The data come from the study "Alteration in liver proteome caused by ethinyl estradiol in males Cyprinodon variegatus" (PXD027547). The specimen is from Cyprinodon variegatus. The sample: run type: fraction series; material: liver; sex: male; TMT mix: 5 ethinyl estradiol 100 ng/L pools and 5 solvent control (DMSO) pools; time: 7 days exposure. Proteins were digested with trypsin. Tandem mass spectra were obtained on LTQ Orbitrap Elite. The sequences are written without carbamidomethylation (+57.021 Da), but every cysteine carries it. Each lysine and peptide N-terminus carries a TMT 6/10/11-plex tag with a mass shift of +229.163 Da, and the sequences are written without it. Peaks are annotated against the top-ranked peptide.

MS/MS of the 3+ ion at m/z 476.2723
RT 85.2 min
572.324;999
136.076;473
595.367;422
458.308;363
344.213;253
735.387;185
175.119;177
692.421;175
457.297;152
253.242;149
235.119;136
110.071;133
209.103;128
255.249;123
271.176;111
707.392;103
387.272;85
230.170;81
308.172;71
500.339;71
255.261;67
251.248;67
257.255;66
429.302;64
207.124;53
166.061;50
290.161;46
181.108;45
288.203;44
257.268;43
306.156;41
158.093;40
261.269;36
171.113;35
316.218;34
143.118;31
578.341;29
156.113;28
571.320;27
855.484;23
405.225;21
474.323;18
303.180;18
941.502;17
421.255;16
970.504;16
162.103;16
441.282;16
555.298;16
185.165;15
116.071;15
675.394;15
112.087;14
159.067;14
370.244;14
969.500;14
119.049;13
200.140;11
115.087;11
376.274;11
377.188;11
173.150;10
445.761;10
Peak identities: 175.119 is y1; 288.203 is y2; 387.272 is y3; 458.308 is y4; 595.367 is y5; 692.421 is y6; 855.484 is y7; 970.504 is y8; 344.213 is b1; 457.297 is b2; 572.324 is b3; 735.387 is b4; 969.500 is b6; 158.093 is y1-NH3; 271.176 is y2-NH3; 370.244 is y3-NH3; 441.282 is y4-NH3; 578.341 is y5-NH3; 675.394 is y6-NH3; 555.298 is b3-NH3; 316.218 is a1; 429.302 is a2; 707.392 is a4; 941.502 is a6; 143.118 is AV-CO internal; 171.113 is AV internal; 181.108 is HA-CO internal; 207.124 is PH-CO internal; 209.103 is HA internal; 235.119 is PH internal; 306.156 is PHA internal; 308.172 is HAV internal; 405.225 is PHAV internal; 421.255 is HAVL internal; 110.071 is H immonium; 112.087 is R-NH3 immonium; 136.076 is Y immonium; 230.170 is tag ion
Shortlist:
1) NLDYPHAVLR (99%)
Mods: only the fixed ones; Elemental formula: C62[13C]4H104N17[15N]O17; Bonds covered: 9 of 9; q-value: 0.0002; Protein's organism: Cyprinodon variegatus; Order taken from the database: none